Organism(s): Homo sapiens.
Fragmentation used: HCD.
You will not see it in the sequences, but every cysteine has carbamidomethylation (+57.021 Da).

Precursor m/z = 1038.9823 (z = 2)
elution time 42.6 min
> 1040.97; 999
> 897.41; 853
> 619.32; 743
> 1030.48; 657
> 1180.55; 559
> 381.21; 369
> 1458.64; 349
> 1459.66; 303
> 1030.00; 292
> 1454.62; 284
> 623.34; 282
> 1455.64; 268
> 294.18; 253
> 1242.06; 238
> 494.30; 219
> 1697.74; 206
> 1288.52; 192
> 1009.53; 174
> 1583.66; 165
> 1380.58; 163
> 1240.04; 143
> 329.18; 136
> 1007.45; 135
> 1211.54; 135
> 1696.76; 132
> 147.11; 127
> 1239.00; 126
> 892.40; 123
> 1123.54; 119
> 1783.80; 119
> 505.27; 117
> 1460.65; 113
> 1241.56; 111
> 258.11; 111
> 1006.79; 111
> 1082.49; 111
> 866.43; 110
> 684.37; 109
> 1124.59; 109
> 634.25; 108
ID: RALYDYDGQEQDELSFK 0.99
Modifications: none; Calculated monoisotopic mass: 2075.9436 Da; Intensity explained: 58%; Cleavages seen: 10 of 16; Protein match: Protein kinase C and casein kinase substrate in neurons protein 1 (PACSIN1, Q9BY11); Protein's organism: Homo sapiens; Neutral mass: 2075.950 Da
Peak identities:
> 1040.97; 999 none
> 897.41; 853 b7
> 619.32; 743 b5
> 1030.48; 657 precursor-NH3^2
> 1180.55; 559 y10
> 381.21; 369 y3
> 1458.64; 349 y12
> 1459.66; 303 none
> 1030.00; 292 none
> 1454.62; 284 b12
> 623.34; 282 y5
> 1455.64; 268 none
> 294.18; 253 y2
> 1242.06; 238 none
> 494.30; 219 y4
> 1697.74; 206 none
> 1288.52; 192 none
> 1009.53; 174 none
> 1583.66; 165 b13
> 1380.58; 163 none
> 1240.04; 143 none
> 329.18; 136 none
> 1007.45; 135 none
> 1211.54; 135 b10
> 1696.76; 132 b14
> 147.11; 127 y1
> 1239.00; 126 none
> 892.40; 123 b15^2
> 1123.54; 119 y9
> 1783.80; 119 b15
> 505.27; 117 none
> 1460.65; 113 none
> 1241.56; 111 none
> 258.11; 111 QE internal
> 1006.79; 111 none
> 1082.49; 111 b9
> 866.43; 110 y7
> 684.37; 109 none
> 1124.59; 109 none
> 634.25; 108 none